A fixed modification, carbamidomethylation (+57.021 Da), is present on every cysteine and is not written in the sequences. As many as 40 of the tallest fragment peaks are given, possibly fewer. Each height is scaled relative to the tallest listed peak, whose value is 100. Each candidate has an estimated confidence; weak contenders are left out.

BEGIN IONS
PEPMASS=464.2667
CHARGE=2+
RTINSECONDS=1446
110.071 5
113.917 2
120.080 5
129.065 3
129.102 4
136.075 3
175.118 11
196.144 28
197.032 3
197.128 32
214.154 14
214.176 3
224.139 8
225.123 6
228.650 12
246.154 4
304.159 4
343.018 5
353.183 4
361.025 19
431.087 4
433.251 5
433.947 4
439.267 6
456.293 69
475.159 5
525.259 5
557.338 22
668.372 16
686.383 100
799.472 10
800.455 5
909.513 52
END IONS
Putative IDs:
  QIETPLAR (confidence 0.99)
Mods: none
Chemical formula: C40H70N12O13
Monoisotopic mass: 926.5185 Da
Precursor mass error: +0.3 ppm
Explained intensity: 59%
Bond coverage: 6 of 7
Taxon: Staphylococcus aureus
Measured neutral mass: 926.519 Da
Peak annotations: 175.118: y1+; 246.154: y2+; 456.293: y4+; 228.650: y4++; 557.338: y5+; 686.383: y6+; 799.472: y7+; 439.267: y4-NH3+; 668.372: y6-H2O+; 224.139: b2-H2O+; 225.123: b2-NH3+; 353.183: b3-H2O+; 214.154: a2+

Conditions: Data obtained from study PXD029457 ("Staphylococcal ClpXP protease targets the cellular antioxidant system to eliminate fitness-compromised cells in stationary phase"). Sampled organism(s): Staphylococcus aureus. The peptides come from proteins digested with trypsin. Measured on Orbitrap Fusion Lumos.